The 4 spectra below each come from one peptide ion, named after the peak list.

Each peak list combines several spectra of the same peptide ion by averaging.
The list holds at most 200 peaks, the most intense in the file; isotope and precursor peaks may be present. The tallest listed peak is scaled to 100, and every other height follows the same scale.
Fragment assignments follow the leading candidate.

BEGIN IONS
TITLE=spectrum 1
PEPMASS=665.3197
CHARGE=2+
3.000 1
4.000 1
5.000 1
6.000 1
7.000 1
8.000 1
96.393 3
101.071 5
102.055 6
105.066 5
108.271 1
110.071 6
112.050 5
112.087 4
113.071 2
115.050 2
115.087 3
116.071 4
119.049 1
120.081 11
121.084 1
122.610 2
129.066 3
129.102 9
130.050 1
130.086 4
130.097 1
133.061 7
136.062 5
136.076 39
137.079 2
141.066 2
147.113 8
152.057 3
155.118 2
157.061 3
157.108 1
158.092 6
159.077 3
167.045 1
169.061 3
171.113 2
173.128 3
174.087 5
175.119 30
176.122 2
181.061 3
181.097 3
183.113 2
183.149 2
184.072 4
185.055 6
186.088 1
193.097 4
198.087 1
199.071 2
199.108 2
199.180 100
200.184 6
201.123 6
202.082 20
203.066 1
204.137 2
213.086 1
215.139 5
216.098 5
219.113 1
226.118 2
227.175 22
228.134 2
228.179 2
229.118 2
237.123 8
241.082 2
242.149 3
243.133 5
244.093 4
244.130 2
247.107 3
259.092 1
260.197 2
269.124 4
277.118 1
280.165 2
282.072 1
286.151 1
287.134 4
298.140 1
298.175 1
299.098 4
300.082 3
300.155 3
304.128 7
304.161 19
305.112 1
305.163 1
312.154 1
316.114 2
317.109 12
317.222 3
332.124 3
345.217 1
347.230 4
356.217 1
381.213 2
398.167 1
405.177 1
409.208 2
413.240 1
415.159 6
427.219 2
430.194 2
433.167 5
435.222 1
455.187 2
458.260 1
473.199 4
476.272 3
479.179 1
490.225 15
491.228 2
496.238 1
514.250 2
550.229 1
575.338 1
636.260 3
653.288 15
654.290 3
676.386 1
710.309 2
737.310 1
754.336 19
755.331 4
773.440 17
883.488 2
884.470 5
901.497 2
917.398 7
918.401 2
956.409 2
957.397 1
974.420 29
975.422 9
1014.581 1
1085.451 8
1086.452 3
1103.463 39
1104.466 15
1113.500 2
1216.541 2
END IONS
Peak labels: [(199.18, "a2"), (1103.46, "y9"), (136.08, "immonium Y"), (175.12, "y1"), (974.42, "y8"), (227.18, "b2"), (754.34, "y6"), (304.16, "y2"), (1104.47, "y9 isotope"), (653.29, "y5"), (490.23, "y4"), (975.42, "y8 isotope"), (1085.45, "y9-H2O"), (917.40, "y7"), (158.09, "y1-NH3"), (200.18, "a2 isotope"), (102.06, "immonium E"), (215.14, "internal-IE-CO"), (243.13, "internal-IE"), (287.13, "y2-NH3"), (755.33, "y6 isotope"), (473.20, "y4-NH3"), (112.09, "immonium R-NH3"), (300.16, "internal-IEG"), (636.26, "y5-NH3"), (1086.45, "y9-H2O isotope"), (654.29, "y5 isotope"), (1216.54, "y10"), (241.08, "internal-EE-H2O"), (491.23, "y4 isotope"), (918.40, "y7 isotope"), (316.11, "internal-GEE"), (137.08, "immonium Y isotope"), (176.12, "y1 isotope"), (228.18, "b2 isotope"), (956.41, "y8-H2O"), (305.16, "y2 isotope"), (259.09, "internal-EE"), (479.18, "internal-YGEE"), (157.11, "y1-H2O"), (737.31, "y6-NH3"), (356.22, "b3"), (957.40, "y8-NH3"), (413.24, "b4"), (286.15, "y2-H2O")]
Top hit: LIEGYTYGEER, 0.99
Molecular formula: C59H88N14O21; Monoisotopic mass: 1328.6248 Da

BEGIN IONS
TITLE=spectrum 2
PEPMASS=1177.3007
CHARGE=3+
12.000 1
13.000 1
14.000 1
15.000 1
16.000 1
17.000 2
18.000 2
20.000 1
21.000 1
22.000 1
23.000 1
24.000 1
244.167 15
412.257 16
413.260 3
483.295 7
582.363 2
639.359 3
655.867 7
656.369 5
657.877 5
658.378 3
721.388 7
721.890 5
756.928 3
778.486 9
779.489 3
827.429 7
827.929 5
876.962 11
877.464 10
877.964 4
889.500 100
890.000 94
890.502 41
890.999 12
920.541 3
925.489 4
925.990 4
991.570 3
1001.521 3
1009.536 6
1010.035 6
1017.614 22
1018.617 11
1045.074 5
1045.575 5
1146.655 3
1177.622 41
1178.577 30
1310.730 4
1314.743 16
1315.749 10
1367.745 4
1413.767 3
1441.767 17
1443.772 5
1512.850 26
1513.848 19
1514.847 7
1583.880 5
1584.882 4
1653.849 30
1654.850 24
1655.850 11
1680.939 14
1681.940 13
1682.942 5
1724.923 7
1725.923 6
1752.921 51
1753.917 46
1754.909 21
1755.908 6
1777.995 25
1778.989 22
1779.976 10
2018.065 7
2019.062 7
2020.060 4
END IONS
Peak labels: [(889.50, "y19++"), (890.00, "y19++ isotope"), (1752.92, "b16"), (1753.92, "b16 isotope"), (890.50, "y19++ 2nd isotope"), (1653.85, "b15"), (1512.85, "y16"), (1778.00, "y19"), (1654.85, "b15 isotope"), (1778.99, "y19 isotope"), (1017.61, "y11"), (1754.91, "b16 2nd isotope"), (1513.85, "y16 isotope"), (1441.77, "b13"), (1314.74, "y14"), (412.26, "y4"), (244.17, "y2"), (1680.94, "y18"), (1681.94, "y18 isotope"), (891.00, "y19++ 3rd isotope"), (1018.62, "y11 isotope"), (1655.85, "b15 2nd isotope"), (876.96, "b16++"), (1315.75, "y14 isotope"), (1779.98, "y19 2nd isotope"), (877.46, "b16++ isotope"), (778.49, "y8"), (655.87, "b12++"), (2019.06, "b19 isotope"), (2018.07, "b19"), (1514.85, "y16 2nd isotope"), (827.43, "b15++"), (721.39, "b13++"), (483.30, "y5"), (1724.92, "a16"), (1010.04, "b19++ isotope"), (1725.92, "a16 isotope"), (1009.54, "b19++"), (1755.91, "b16 3rd isotope"), (827.93, "b15++ isotope"), (657.88, "y14++"), (1045.58, "y22++ isotope"), (1682.94, "y18 2nd isotope"), (656.37, "b12++ isotope"), (721.89, "b13++ isotope"), (1583.88, "y17"), (1045.07, "y22++"), (1310.73, "b12"), (925.49, "b17++"), (877.96, "b16++ 2nd isotope"), (925.99, "b17++ isotope"), (2020.06, "b19 2nd isotope"), (1584.88, "y17 isotope"), (658.38, "y14++ isotope"), (756.93, "y16++"), (1413.77, "a13"), (1146.66, "y12"), (920.54, "b8"), (779.49, "y8 isotope"), (413.26, "y4 isotope"), (639.36, "b5"), (991.57, "b9"), (582.36, "y6")]
Top hit: KRPEQPALATFAMPDVPPAPTPAEPAAPVVAPAPK, 0.99
Molecular formula: C162H257N41O45S; Monoisotopic mass: 3528.8803 Da

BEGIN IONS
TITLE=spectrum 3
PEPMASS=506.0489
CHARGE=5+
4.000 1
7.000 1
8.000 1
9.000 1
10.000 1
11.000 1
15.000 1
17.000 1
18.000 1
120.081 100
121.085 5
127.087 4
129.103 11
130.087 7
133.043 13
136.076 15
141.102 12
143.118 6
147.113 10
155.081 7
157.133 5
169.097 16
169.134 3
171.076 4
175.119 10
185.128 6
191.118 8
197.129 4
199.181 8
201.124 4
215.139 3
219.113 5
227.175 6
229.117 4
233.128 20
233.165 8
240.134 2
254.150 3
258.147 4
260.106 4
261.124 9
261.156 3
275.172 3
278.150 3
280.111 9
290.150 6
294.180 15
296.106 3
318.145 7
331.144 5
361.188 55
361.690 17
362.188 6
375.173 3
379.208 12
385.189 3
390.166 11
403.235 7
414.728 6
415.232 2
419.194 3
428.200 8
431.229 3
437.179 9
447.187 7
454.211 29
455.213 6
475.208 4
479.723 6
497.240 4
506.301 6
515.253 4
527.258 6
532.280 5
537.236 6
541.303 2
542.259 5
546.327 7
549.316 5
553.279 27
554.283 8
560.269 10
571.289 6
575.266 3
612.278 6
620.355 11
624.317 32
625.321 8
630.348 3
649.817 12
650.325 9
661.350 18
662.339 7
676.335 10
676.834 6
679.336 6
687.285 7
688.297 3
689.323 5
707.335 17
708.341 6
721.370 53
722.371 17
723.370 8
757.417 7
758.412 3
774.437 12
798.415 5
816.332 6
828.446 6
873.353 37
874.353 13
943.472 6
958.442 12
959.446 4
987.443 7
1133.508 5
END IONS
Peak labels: [(120.08, "immonium F"), (361.19, "y6++"), (721.37, "y6"), (624.32, "y5"), (454.21, "y3"), (553.28, "y4"), (233.13, "internal-PY-CO"), (361.69, "y6++ isotope"), (707.34, "b6"), (722.37, "y6 isotope"), (169.10, "internal-PA"), (294.18, "y2"), (136.08, "immonium Y"), (133.04, "immonium C(cam)"), (141.10, "internal-PA-CO"), (129.10, "y1-H2O"), (390.17, "internal-PYE"), (560.27, "b5"), (147.11, "y1"), (650.33, "internal-PYEFI"), (261.12, "internal-PY"), (554.28, "y4 isotope"), (625.32, "y5 isotope"), (428.20, "internal-PAVC(+57.02)"), (723.37, "y6 2nd isotope"), (233.17, "internal-FI-CO"), (447.19, "internal-GPYE"), (155.08, "internal-GP"), (318.15, "internal-GPY"), (130.09, "y1-NH3"), (403.24, "a4"), (455.21, "y3 isotope"), (679.34, "a6"), (143.12, "a2"), (708.34, "b6 isotope"), (362.19, "y6++ 2nd isotope"), (537.24, "internal-PYEF"), (121.09, "immonium F isotope"), (542.26, "b5-H2O"), (331.14, "internal-AVC(+57.02)"), (689.32, "b6-H2O"), (532.28, "a5"), (475.21, "internal-C(+57.02)TGR"), (127.09, "internal-GP-CO"), (260.11, "internal-VC(+57.02)"), (575.27, "internal-PAVC(+57.02)F"), (431.23, "b4"), (375.17, "internal-IC(+57.02)T"), (261.16, "internal-FI")]
Top hit: LGPYEFIC(+57.02)TGRPDEGIPAVC(+57.02)FK, 0.90
Molecular formula: C114H172N28O33S2; Monoisotopic mass: 2525.2083 Da

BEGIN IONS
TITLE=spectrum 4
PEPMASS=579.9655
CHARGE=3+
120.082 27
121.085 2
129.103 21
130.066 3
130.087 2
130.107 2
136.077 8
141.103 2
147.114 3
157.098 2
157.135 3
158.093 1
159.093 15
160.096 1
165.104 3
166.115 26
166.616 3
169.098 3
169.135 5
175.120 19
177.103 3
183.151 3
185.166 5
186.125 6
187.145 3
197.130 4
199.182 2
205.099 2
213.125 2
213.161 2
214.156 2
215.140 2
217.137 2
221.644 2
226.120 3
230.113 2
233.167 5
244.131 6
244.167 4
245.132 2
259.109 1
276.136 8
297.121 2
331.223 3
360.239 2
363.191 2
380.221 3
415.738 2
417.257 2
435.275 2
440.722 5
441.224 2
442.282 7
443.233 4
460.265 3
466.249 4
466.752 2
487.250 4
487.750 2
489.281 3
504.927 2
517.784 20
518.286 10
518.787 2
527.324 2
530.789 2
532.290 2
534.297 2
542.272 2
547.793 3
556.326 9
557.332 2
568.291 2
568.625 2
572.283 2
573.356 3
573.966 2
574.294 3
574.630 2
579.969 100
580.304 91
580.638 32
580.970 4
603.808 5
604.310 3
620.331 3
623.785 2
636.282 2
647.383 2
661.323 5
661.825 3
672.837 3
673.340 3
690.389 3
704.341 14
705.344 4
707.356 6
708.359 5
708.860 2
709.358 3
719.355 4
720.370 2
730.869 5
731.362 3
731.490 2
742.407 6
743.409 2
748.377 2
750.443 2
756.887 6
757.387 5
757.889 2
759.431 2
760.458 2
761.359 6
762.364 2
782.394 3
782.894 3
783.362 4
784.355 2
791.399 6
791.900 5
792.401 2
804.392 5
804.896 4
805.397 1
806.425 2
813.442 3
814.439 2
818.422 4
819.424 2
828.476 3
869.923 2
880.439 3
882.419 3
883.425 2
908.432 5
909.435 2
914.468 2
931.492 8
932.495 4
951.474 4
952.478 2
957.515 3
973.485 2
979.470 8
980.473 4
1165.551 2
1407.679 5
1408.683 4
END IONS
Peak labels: [(579.97, "p+++"), (580.30, "p+++ isotope"), (580.64, "p+++ 2nd isotope"), (120.08, "immonium F"), (166.12, "y2++"), (517.78, "y8++"), (175.12, "y1"), (159.09, "immonium W"), (704.34, "b6"), (518.29, "internal-FAWI"), (556.33, "y4-NH3"), (979.47, "b9"), (276.14, "internal-GFA"), (761.36, "b7"), (742.41, "y5-NH3"), (908.43, "b8"), (603.81, "y10++"), (661.32, "y11++"), (804.39, "y13-NH3++"), (1407.68, "b12"), (233.17, "a2"), (705.34, "b6 isotope"), (804.90, "y13-NH3++ isotope"), (580.97, "p+++ 3rd isotope"), (1408.68, "b12 isotope"), (980.47, "b9 isotope"), (951.47, "a9"), (782.89, "b13++ isotope"), (813.44, "y6-NH3"), (574.29, "p-NH3+++"), (782.39, "b13++"), (604.31, "y10++ isotope"), (166.62, "y2++ isotope"), (661.83, "y11++ isotope"), (380.22, "y5++"), (331.22, "y2"), (880.44, "a8"), (460.27, "y3"), (177.10, "internal-GF-CO"), (573.36, "y4"), (762.36, "b7 isotope"), (574.63, "p-NH3+++ isotope"), (909.44, "b8 isotope"), (532.29, "b4"), (1165.55, "b10"), (759.43, "y5"), (743.41, "y5-NH3 isotope"), (415.74, "y6++"), (121.09, "immonium F isotope"), (441.22, "y11+++"), (557.33, "y4-NH3 isotope"), (572.28, "b5-NH3"), (573.97, "p-H2O+++"), (952.48, "a9 isotope"), (814.44, "y6-NH3 isotope"), (205.10, "internal-GF"), (542.27, "y13+++"), (160.10, "immonium W isotope"), (158.09, "y1-NH3"), (805.40, "y13-NH3++ 2nd isotope")]
Top hit: LFRDGDGFAWIERR, 0.99
Molecular formula: C79H116N24O21; Monoisotopic mass: 1736.8747 Da

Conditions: The sample was obtained from Escherichia coli. Frag. method: HCD.